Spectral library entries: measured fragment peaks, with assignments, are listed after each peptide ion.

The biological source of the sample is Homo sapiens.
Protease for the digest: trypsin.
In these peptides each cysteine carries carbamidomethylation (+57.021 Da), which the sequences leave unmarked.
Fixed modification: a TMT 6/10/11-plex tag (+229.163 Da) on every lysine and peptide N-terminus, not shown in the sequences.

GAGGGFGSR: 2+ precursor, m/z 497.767
112.087   25% = Imm-R-NH3
113.071   5%
115.087   17%
116.071   20%
120.081   71% = Imm-F
145.061   6% = int. GS
158.092   55% = y1-NH3
173.149   6%
175.119   74% = y1
177.102   4% = int. GF-CO
186.153   11%
188.160   4%
202.118   5%
205.097   6% = int. GF
215.113   4%
227.114   6%
230.170   60% = whole tag
241.129   5%
243.109   3% = int. AGGG
245.124   19% = y2-NH3
246.156   6%
258.156   5%
259.197   10% = a1
262.151   4% = y2
266.692   4%
272.134   3%
284.135   9%
287.192   20% = b1
291.144   5%
302.146   21% = y3-NH3
319.173   6% = y3
324.205   5%
330.234   14% = a2
358.229   13% = b2
362.182   5%
376.275   4%
415.250   8% = b3
419.204   5%
449.210   10% = y4-NH3
466.240   5% = y4
472.272   21% = b4
488.762   11% = parent-H2O(2+)
501.298   14% = a5
504.233   4%
506.237   6% = y5-NH3
523.264   5% = y5
529.293   100% = b5
563.256   4% = y6-NH3
580.284   5% = y6
620.280   6% = y7-NH3
637.306   16% = y7
648.368   52% = a6
676.362   33% = b6
705.394   5%
708.343   12% = y8
733.382   39% = b7
765.364   29%
780.379   3%
792.419   14%
819.375   8%
820.402   12%
822.388   29%
836.400   23%
839.410   84%
Probability: 99%

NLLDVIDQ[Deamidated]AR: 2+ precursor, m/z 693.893
112.087   11% = Imm-R-NH3
120.134   6%
158.092   16% = y1-NH3
175.119   73% = y1
225.403   11%
230.171   56% = whole tag
245.628   7%
246.156   100% = y2
267.197   7%
298.246   8%
334.500   6%
344.213   36% = b1
357.188   8% = y3-H2O
374.215   15%
375.199   59% = y3
412.978   7%
429.304   11% = a2
454.686   7%
457.297   39% = b2
633.808   7%
685.413   85% = b4
686.391   12%
702.375   34% = y6
784.476   41% = b5
817.404   9% = y7
849.088   8%
1012.582   28% = b7
1040.333   8%
1043.570   10% = y9
1228.629   9%
1231.663   14%
Probability: 99%

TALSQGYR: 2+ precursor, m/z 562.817
101.072   16% = Imm-Q
110.072   14%
112.087   28% = Imm-R-NH3
115.087   15%
116.071   14%
136.076   100% = Imm-Y
157.133   6%
158.092   47% = y1-NH3
173.150   7%
175.119   88% = y1
176.159   14%
186.153   4%
188.160   18%
193.097   20% = int. GY-CO
206.093   12%
216.099   5% = int. SQ
221.092   13% = int. GY
230.170   87% = whole tag
230.192   5%
248.180   6%
256.093   5%
273.120   4% = int. SQG
278.151   4%
287.192   7%
303.223   18% = a1
304.127   6%
321.155   18% = y2-NH3
331.217   38% = b1
332.121   4%
338.183   4% = y2
339.748   6%
358.228   4%
374.261   6% = a2
376.276   6%
378.178   22% = y3-NH3
395.206   5% = y3
402.254   57% = b2
487.345   6% = a3
488.225   4%
515.339   64% = b3
523.262   14% = y4
574.373   4% = a4
584.362   15% = b4-H2O
602.371   40% = b4
610.293   17% = y5
619.397   13%
702.436   7% = a5
712.420   5% = b5-H2O
723.380   6% = y6
730.435   21% = b5
742.428   5%
769.453   5%
770.424   11% = b6-NH3
787.449   43% = b6
794.420   30% = y7
851.442   3%
895.468   26%
905.509   5%
922.525   16% = a7
949.487   5%
950.504   12% = b7
952.476   7%
966.507   50%
1024.466   4%
Probability: 99%

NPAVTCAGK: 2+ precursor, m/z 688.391
100.695   4%
104.117   5%
110.071   6%
167.446   4%
169.097   9% = int. PA
173.149   6%
188.160   7%
230.170   100% = whole tag
268.166   6% = int. PAV
316.217   29% = a1
344.213   70% = b1
376.275   18% = y1
420.853   5%
433.297   25% = y2
441.263   5% = b2
469.329   6%
478.698   5%
484.308   6% = a3
504.333   10% = y3
512.303   28% = b3
583.373   7% = a4
611.372   17% = b4
644.427   6%
664.365   21% = y4
679.882   5% = parent-NH3(2+)
765.413   39% = y5
843.221   5%
864.479   20% = y6
1025.894   5%
1032.570   52% = y8
1146.605   6%
1218.658   9%
1221.666   7%
Probability: 99%